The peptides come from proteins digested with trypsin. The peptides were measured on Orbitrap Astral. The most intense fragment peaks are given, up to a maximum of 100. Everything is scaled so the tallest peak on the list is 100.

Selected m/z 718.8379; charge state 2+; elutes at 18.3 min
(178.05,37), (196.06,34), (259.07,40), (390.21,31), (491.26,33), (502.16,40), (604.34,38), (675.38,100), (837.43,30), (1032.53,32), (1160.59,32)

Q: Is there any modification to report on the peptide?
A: Yes. To be listed: oxidation on M2.

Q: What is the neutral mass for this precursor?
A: That works out to 1435.661 Da: (m/z − 1.00728) × 2.

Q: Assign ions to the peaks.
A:
mz,ion
259.07,b2-H2O
390.21,y3
491.26,y4
502.16,b4-H2O
604.34,y5
675.38,y6
1032.53,y9
1160.59,y10

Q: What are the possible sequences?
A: EM(ox)QDELALTSQR (99%)

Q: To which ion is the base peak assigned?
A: Peak at m/z 675.38, assigned y6: the last 6 residues (ALTSQR), charge 1+.